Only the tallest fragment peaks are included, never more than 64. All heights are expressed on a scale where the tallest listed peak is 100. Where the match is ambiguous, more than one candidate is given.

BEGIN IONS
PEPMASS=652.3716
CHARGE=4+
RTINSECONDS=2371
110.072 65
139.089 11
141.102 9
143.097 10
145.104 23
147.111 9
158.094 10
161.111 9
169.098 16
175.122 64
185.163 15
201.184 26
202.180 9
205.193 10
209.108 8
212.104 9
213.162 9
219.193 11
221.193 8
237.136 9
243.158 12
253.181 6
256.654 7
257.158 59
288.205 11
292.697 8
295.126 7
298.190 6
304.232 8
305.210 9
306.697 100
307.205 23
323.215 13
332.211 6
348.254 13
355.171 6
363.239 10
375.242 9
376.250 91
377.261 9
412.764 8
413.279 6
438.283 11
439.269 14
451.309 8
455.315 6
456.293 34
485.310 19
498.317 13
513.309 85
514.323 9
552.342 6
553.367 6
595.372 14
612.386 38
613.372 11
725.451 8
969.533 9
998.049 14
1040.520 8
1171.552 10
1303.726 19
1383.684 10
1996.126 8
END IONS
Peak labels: {"y1": 175.12, "b1": 376.25, "b2": 513.31, "b2(2+)": 257.16, "b3": 612.39, "b3(2+)": 306.70, "b4": 725.45, "b4(2+)": 363.24, "b5(2+)": 412.76, "b16(2+)": 998.05, "y1-NH3": 158.09, "y4-NH3": 498.32, "y5-NH3": 595.37, "y5-NH3(2+)": 298.19, "a1": 348.25, "a2": 485.31, "internal-PA-CO": 141.10, "internal-PA": 169.10, "internal-PN": 212.10, "internal-VI": 213.16, "internal-HV": 237.14, "internal-PALR": 438.28, "imm. H": 110.07}
ID: [iTRAQ8plex]-AHVIVMAATNRPNSIDPALRR
Confidence: 0.90
Other possibilities: none close
Mods: an iTRAQ 8-plex tag on the N-terminus
Matched intensity: 60%
Protein match: Transitional endoplasmic reticulum ATPase (VCP, P55072)
Residues: 339-359
Residues whose order the peaks leave open: M6-D16, P17-R20

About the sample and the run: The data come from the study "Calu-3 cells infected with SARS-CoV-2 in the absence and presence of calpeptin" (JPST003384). The origin of the sample is Homo sapiens. Sample conditions: strain: Calu-3; material: cells. The protease used was trypsin. Acquisition instrument: TripleTOF 5600.